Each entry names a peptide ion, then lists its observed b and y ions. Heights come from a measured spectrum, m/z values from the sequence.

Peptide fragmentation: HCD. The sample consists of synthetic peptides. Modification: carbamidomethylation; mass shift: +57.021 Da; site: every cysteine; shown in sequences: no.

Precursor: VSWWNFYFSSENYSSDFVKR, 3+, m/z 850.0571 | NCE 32
peak 175.119 I=470 <y1>
peak 187.108 I=240 <b2>
peak 303.214 I=240 <y2>
peak 419.725 I=60 <y7++>
peak 501.256 I=50 <y8++>
peak 549.351 I=290 <y4>
peak 558.278 I=60 <y9++>
peak 664.378 I=210 <y5>
peak 666.315 I=80 <y11++>
peak 709.831 I=450 <y12++>
peak 751.410 I=320 <y6>
peak 783.365 I=599 <y13++>
peak 838.442 I=849 <y7>
peak 864.897 I=829 <y14++>
peak 938.431 I=599 <y15++>
peak 995.453 I=999 <y16++>
peak 1001.505 I=470 <y8>
peak 1088.492 I=539 <y17++>
peak 1115.548 I=589 <y9>
peak 1181.532 I=100 <y18++>
peak 1225.048 I=190 <y19++>
peak 1244.591 I=230 <y10>
peak 1331.623 I=320 <y11>
peak 1418.655 I=430 <y12>
peak 1565.723 I=90 <y13>

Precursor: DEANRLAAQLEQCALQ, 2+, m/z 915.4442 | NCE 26
peak 147.076 I=879 <y1>
peak 245.077 I=70 <b2>
peak 260.160 I=969 <y2>
peak 316.114 I=40 <b3>
peak 331.198 I=150 <y3>
peak 485.241 I=90 <b9++>
peak 491.228 I=360 <y4>
peak 541.783 I=190 <b10++>
peak 586.258 I=200 <b5>
peak 606.304 I=380 <b11++>
peak 619.287 I=340 <y5>
peak 670.334 I=480 <b12++>
peak 699.342 I=350 <b6>
peak 748.329 I=130 <y6>
peak 750.349 I=969 <b13++>
peak 770.379 I=989 <b7>
peak 785.868 I=809 <b14++>
peak 793.409 I=40 <y14++>
peak 841.416 I=809 <b8>
peak 842.410 I=390 <b15++>
peak 861.413 I=150 <y7>
peak 969.475 I=999 <b9>
peak 989.472 I=140 <y8>
peak 1060.509 I=110 <y9>
peak 1082.559 I=899 <b10>
peak 1131.546 I=40 <y10>
peak 1211.601 I=779 <b11>
peak 1339.660 I=400 <b12>
peak 1499.691 I=90 <b13>
peak 1570.728 I=90 <b14>

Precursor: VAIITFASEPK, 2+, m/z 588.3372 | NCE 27
peak 171.113 I=300 <b2>
peak 244.166 I=130 <y2>
peak 284.197 I=430 <b3>
peak 373.208 I=30 <y3>
peak 397.281 I=70 <b4>
peak 446.742 I=30 <y8++>
peak 460.240 I=70 <y4>
peak 498.329 I=30 <b5>
peak 503.284 I=70 <y9++>
peak 531.277 I=130 <y5>
peak 678.346 I=280 <y6>
peak 779.393 I=999 <y7>
peak 892.477 I=759 <y8>
peak 1005.562 I=400 <y9>
peak 1076.599 I=160 <y10>

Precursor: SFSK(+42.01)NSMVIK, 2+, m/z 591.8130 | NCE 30
peak 147.113 I=220 <y1>
peak 235.108 I=310 <b2>
peak 260.197 I=220 <y2>
peak 322.140 I=50 <b3>
peak 359.265 I=100 <y3>
peak 431.247 I=50 <y7++>
peak 474.763 I=270 <y8++>
peak 490.306 I=50 <y4>
peak 548.297 I=100 <y9++>
peak 577.338 I=140 <y5>
peak 691.381 I=440 <y6>
peak 861.486 I=220 <y7>
peak 923.429 I=20 <b8>
peak 948.518 I=999 <y8>

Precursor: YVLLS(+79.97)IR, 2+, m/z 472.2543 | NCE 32
peak 175.119 I=340 <y1>
peak 263.139 I=999 <b2>
peak 288.203 I=420 <y2>
peak 341.188 I=60 <y5++>
peak 376.223 I=70 <b3>
peak 455.201 I=200 <y3>
peak 568.285 I=110 <y4>
peak 681.370 I=579 <y5>
peak 780.438 I=120 <y6>

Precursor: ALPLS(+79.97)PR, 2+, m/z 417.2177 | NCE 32
peak 175.119 I=80 <y1>
peak 185.128 I=140 <b2>
peak 272.172 I=709 <y2>
peak 325.157 I=999 <y5++>
peak 439.170 I=120 <y3>
peak 552.254 I=100 <y4>
peak 649.307 I=260 <y5>

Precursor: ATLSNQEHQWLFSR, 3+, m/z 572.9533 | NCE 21
peak 173.092 I=320 <b2>
peak 286.176 I=20 <b3>
peak 373.208 I=30 <b4>
peak 409.219 I=50 <y3>
peak 487.251 I=40 <b5>
peak 522.303 I=30 <y4>
peak 551.775 I=60 <y8++>
peak 598.278 I=20 <b10++>
peak 615.804 I=40 <y9++>
peak 672.826 I=190 <y10++>
peak 708.383 I=30 <y5>
peak 716.342 I=939 <y11++>
peak 772.884 I=999 <y12++>
peak 823.408 I=70 <y13++>
peak 836.441 I=10 <y6>

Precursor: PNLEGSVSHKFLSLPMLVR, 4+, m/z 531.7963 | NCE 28
peak 175.119 I=50 <y1>
peak 212.103 I=150 <b2>
peak 274.187 I=50 <y2>
peak 308.186 I=999 <y5++>
peak 325.187 I=70 <b3>
peak 364.728 I=20 <y6++>
peak 387.271 I=270 <y3>
peak 454.230 I=50 <b4>
peak 466.245 I=20 <b13+++>
peak 503.940 I=50 <b14+++>
peak 518.312 I=260 <y4>
peak 525.272 I=40 <b10++>
peak 536.291 I=30 <b15+++>
peak 598.283 I=30 <b6>
peak 598.807 I=70 <b11++>
peak 615.365 I=949 <y5>
peak 655.349 I=60 <b12++>
peak 676.375 I=40 <y18+++>
peak 698.865 I=150 <b13++>
peak 714.413 I=30 <y12++>
peak 728.449 I=20 <y6>
peak 755.407 I=150 <b14++>
peak 815.481 I=30 <y7>
peak 835.974 I=20 <y15++>

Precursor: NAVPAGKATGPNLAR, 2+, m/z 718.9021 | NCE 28
peak 175.119 I=20 <y1>
peak 186.087 I=240 <b2>
peak 285.156 I=380 <b3>
peak 492.783 I=20 <y10++>
peak 528.301 I=20 <y11++>
peak 570.336 I=20 <y5>
peak 576.828 I=999 <y12++>
peak 626.362 I=140 <y13++>
peak 627.357 I=40 <y6>
peak 661.881 I=20 <y14++>
peak 728.405 I=70 <y7>
peak 799.442 I=130 <y8>
peak 927.537 I=20 <y9>
peak 984.559 I=50 <y10>
peak 1055.596 I=40 <y11>
peak 1152.648 I=859 <y12>

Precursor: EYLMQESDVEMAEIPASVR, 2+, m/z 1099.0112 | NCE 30
peak 175.119 I=130 <y1>
peak 293.113 I=280 <b2>
peak 406.197 I=200 <b3>
peak 529.309 I=999 <y5>
peak 642.393 I=270 <y6>
peak 771.436 I=150 <y7>
peak 794.339 I=30 <b6>
peak 842.473 I=180 <y8>
peak 973.514 I=190 <y9>
peak 996.398 I=30 <b8>
peak 1102.556 I=280 <y10>
peak 1201.625 I=140 <y11>
peak 1316.651 I=50 <y12>
peak 1403.683 I=200 <y13>
peak 1532.726 I=90 <y14>

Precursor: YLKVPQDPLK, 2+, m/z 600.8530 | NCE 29
peak 147.113 I=150 <y1>
peak 260.197 I=60 <y2>
peak 277.155 I=170 <b2>
peak 357.250 I=450 <y3>
peak 405.250 I=130 <b3>
peak 462.779 I=150 <y8++>
peak 472.277 I=60 <y4>
peak 504.318 I=509 <b4>
peak 519.321 I=20 <y9++>
peak 600.335 I=30 <y5>
peak 697.388 I=999 <y6>
peak 796.456 I=260 <y7>
peak 844.456 I=60 <b7>
peak 924.551 I=190 <y8>

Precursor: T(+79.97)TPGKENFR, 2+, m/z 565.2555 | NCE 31
peak 175.119 I=30 <y1>
peak 322.187 I=10 <y2>
peak 347.188 I=20 <y5++>
peak 375.698 I=30 <y6++>
peak 424.225 I=999 <y7++>
peak 436.230 I=60 <y3>
peak 474.749 I=130 <y8++>
peak 565.273 I=140 <y4>
peak 693.368 I=50 <y5>
peak 750.389 I=230 <y6>
peak 847.442 I=390 <y7>
peak 948.490 I=60 <y8>

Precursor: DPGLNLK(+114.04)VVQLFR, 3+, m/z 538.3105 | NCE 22
peak 175.119 I=50 <y1>
peak 213.087 I=110 <b2>
peak 270.108 I=110 <b3>
peak 282.169 I=50 <y4++>
peak 322.187 I=170 <y2>
peak 331.703 I=240 <y5++>
peak 381.237 I=70 <y6++>
peak 383.193 I=130 <b4>
peak 426.732 I=350 <b7++>
peak 435.271 I=340 <y3>
peak 476.267 I=310 <b8++>
peak 497.235 I=80 <b5>
peak 502.306 I=130 <y7++>
peak 525.801 I=370 <b9++>
peak 558.848 I=110 <y8++>
peak 563.330 I=999 <y4>
peak 589.830 I=150 <b10++>
peak 610.320 I=290 <b6>
peak 615.870 I=340 <y9++>
peak 646.372 I=70 <b11++>
peak 662.398 I=659 <y5>
peak 672.411 I=110 <y10++>
peak 700.922 I=400 <y11++>
peak 719.906 I=10 <b12++>
peak 749.449 I=20 <y12++>
peak 761.467 I=410 <y6>
peak 852.457 I=140 <b7>
peak 951.526 I=190 <b8>
peak 1003.605 I=10 <y7>
peak 1050.594 I=30 <b9>

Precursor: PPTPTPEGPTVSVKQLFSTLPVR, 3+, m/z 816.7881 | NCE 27
peak 175.119 I=90 <y1>
peak 195.113 I=70 <b2>
peak 296.160 I=240 <b3>
peak 371.240 I=270 <y3>
peak 484.324 I=110 <y4>
peak 494.261 I=140 <b5>
peak 530.811 I=90 <y9++>
peak 585.372 I=170 <y5>
peak 594.859 I=320 <y10++>
peak 672.404 I=480 <y6>
peak 687.909 I=60 <y12++>
peak 720.356 I=130 <b7>
peak 758.904 I=440 <b15++>
peak 777.378 I=110 <b8>
peak 815.446 I=500 <b16++>
peak 819.472 I=999 <y7>
peak 865.004 I=110 <y16++>
peak 888.980 I=120 <b17++>
peak 932.556 I=619 <y8>
peak 975.478 I=130 <b10>
peak 978.052 I=160 <y18++>
peak 1060.615 I=849 <y9>
peak 1074.547 I=260 <b11>
peak 1077.102 I=390 <y20++>
peak 1127.626 I=70 <y21++>
peak 1161.579 I=210 <b12>
peak 1176.152 I=50 <y22++>
peak 1188.710 I=230 <y10>
peak 1260.647 I=559 <b13>
peak 1374.810 I=60 <y12>
peak 1388.742 I=140 <b14>